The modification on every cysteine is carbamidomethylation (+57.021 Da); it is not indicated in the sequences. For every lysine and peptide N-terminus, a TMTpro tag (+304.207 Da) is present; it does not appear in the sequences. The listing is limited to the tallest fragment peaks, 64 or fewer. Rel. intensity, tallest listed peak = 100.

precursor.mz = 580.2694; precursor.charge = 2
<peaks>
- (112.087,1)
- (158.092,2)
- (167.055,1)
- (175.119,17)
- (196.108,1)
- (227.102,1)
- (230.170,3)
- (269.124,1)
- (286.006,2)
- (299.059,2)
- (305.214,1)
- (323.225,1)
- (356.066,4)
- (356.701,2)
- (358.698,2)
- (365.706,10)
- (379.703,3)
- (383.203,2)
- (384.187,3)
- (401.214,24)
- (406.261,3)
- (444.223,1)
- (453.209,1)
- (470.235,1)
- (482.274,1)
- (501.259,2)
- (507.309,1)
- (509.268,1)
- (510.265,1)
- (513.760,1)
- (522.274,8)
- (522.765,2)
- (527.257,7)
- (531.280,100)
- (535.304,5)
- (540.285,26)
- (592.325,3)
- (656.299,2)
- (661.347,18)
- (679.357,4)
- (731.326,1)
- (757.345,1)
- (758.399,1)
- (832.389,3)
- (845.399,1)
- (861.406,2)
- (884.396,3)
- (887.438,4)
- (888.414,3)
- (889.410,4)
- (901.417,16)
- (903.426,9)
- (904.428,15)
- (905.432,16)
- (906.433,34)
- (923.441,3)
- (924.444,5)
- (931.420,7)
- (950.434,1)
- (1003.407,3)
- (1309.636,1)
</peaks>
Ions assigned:
* 175.119 = y_1 +R
* 401.214 = y_3 +PE
* 406.261 = b_1 +T
* 535.304 = b_2 +E
* 592.325 = b_3 +G
* 158.092 = y_1-NH3
* 383.203 = y_3-H2O
* 384.187 = y_3-NH3
* 470.235 = y_4-H3PO4
* 527.257 = y_5-H3PO4
* 656.299 = y_6-H3PO4
* 661.347 = b_4-H3PO4
* 758.399 = b_5-H3PO4
* 887.438 = b_6-H3PO4
* 507.309 = a_2
* 531.280 = precursor-H3PO4²⁺
* 227.102 = PE internal
* 112.087 = Imm-R-NH3
* 305.214 = intact tag
Shortlist:
1) TEGS[Phospho]PER (prob. 99%)
PTMs: phosphorylation on S4 | Molecular formula: C38[13C]7H76N11[15N]2O20P | Theoretical neutral mass: 1158.5243 Da | Precursor error: -0.0 ppm | Source protein: DNA mismatch repair protein Mlh1 (Mlh1, Q9JK91) | Taxon: Mus musculus | Precursor neutral mass: 1158.524 Da

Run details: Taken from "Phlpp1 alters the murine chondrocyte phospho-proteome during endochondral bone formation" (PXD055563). The sample comes from Mus musculus. The study asks whether the phosphatases Phlpp1 and Phlpp2 regulate endochondral ossification and how their loss changes chondrocyte signaling. Chondrocytes from wild type, Phlpp1-/-, Phlpp2-/- and Phlpp1/2 double knockout mice were profiled by TMTpro-multiplexed total and phospho-proteomics, alongside transcriptomics. Recorded for this sample: material: chondrocytes; extract: phosphopeptide enriched (Fe-NTA); fraction: 11. Digestion enzyme: trypsin. MS used: Orbitrap Fusion Lumos.